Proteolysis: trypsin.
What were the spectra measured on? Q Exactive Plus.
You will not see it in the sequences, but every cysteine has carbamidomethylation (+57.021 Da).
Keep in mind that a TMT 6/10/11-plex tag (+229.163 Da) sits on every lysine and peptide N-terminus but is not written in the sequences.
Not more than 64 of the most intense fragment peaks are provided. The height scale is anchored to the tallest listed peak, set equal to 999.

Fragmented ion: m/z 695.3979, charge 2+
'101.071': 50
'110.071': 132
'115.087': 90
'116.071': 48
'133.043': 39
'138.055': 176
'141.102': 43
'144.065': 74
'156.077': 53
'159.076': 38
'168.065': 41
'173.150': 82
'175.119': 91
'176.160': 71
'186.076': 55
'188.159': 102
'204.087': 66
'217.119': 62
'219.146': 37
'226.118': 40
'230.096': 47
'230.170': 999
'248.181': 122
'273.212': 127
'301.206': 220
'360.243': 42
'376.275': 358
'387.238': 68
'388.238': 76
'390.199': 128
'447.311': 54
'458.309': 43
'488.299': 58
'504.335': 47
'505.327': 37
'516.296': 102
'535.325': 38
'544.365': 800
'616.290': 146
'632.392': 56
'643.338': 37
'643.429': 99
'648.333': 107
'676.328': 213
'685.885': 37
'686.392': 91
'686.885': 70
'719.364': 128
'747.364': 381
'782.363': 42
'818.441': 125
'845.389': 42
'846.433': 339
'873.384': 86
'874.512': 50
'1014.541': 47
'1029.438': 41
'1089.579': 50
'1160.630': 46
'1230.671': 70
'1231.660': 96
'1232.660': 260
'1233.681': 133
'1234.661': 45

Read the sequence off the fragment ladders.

Precursor neutral mass is 1388.781 Da (m/z 695.3979, charge state 2+).

Stepping through the y ions from the C-terminus, beginning from water plus a proton (19.018):
y1 376.275: +357.257 = K(+229.16)
y2 447.311: +71.036 = A
y3 544.365: +97.054 = P
y4 643.429: +99.064 = V
Beyond the last y ion, up to the whole peptide (MH+): 746.36 = a gap that this step does not resolve

b ions read from the N-terminal end; the starting point is a proton (1.007):
b1 301.206: +300.199 = A with the terminal +229.16
b2 388.238: +87.032 = S
b3 516.296: +128.058 = Q
b4 676.328: +160.032 = C(+57.02)
b5 747.364: +71.036 = A
b6 846.433: +99.069 = V
From: last b ion; to: whole peptide (MH+ - H2O); difference: 525.34 = a gap that this step does not resolve

ASQCAVPAK matches; calculated mass 1388.785 Da.

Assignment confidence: very strong, 99%
Explained peaks: 376.275 [y1], 447.311 [y2], 544.365 [y3], 643.429 [y4], 301.206 [b1], 388.238 [b2], 516.296 [b3], 676.328 [b4], 747.364 [b5], 846.433 [b6], 273.212 [a1], 360.243 [a2], 488.299 [a3], 648.333 [a4], 818.441 [a6], 686.392 [prec-18^2+], 686.885 [prec-17^2+], 101.071 [imm. Q], 133.043 [imm. C(cam)], 230.170 [cleaved tag]